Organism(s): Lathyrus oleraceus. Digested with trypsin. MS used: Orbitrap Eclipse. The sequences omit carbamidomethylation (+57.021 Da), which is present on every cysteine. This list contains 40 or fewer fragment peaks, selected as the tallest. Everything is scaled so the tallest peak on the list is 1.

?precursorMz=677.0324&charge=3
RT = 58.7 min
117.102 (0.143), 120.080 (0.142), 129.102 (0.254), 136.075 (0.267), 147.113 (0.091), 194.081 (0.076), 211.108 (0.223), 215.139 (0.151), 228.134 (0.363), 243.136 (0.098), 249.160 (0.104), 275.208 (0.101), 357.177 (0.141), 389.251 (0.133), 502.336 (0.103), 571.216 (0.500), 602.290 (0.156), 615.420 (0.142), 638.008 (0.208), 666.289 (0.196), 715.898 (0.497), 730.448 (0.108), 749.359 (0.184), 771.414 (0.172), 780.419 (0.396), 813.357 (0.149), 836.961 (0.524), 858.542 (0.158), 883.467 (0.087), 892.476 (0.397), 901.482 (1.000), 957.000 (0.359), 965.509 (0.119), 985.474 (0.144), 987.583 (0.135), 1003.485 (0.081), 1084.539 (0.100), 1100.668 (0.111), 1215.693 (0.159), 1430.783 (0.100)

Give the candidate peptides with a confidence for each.
VQELESQDLEKDILNKK (0.99)

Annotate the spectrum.
y1+ 147.113; y2+ 275.208; y3+ 389.251; y4+ 502.336; y5+ 615.420; y6+ 730.448; y7+ 858.542; y8+ 987.583; y9+ 1100.668; y10+ 1215.693; y12+ 1430.783; y12++ 715.898; y13++ 780.419; y14++ 836.961; y15++ 901.482; y16++ 965.509; b2+ 228.134; b3+ 357.177; y1-H2O+ 129.102; y13-H2O++ 771.414; y15-H2O++ 892.476; y16-NH3++ 957.000; b2-NH3+ 211.108; int. EL-CO 215.139; int. EL 243.136